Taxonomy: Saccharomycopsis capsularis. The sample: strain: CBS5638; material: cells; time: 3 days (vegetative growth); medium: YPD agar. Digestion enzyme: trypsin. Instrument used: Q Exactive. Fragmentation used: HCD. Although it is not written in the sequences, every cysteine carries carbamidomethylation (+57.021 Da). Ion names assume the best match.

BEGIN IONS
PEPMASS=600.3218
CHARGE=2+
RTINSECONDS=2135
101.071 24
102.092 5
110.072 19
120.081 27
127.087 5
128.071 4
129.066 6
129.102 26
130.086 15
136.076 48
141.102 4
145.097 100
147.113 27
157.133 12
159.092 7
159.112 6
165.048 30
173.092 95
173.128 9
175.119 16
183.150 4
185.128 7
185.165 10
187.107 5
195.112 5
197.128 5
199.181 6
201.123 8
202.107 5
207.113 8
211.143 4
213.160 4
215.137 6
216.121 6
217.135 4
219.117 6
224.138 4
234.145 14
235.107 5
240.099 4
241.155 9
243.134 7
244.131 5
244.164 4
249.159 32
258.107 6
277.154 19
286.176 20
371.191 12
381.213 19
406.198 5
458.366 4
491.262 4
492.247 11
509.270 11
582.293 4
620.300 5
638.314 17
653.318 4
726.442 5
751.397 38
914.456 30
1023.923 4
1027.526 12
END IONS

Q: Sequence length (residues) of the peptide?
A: Residue count: 10.

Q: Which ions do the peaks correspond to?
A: {"101.071": "Q immonium", "120.081": "F immonium", "129.102": "y1-H2O", "130.086": "y1-NH3", "136.076": "Y immonium", "145.097": "a2", "147.113": "y1", "157.133": "int(AL-CO)", "173.092": "b2", "185.128": "int(AL)", "207.113": "int(FS-CO)", "215.137": "int(LE-CO)", "234.145": "y2", "235.107": "int(FS)", "240.099": "int(EQ-H2O)", "243.134": "int(LE)", "249.159": "int(LY-CO)", "258.107": "int(EQ)", "277.154": "int(LY)", "286.176": "b3", "371.191": "int(LEQ)", "381.213": "y3", "406.198": "int(YLE)", "491.262": "y4-H2O", "492.247": "y4-NH3", "509.270": "y4", "620.300": "y5-H2O", "638.314": "y5", "751.397": "y6", "914.456": "y7"}

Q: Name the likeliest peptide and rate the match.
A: TALYLEQFSK - secure, 99%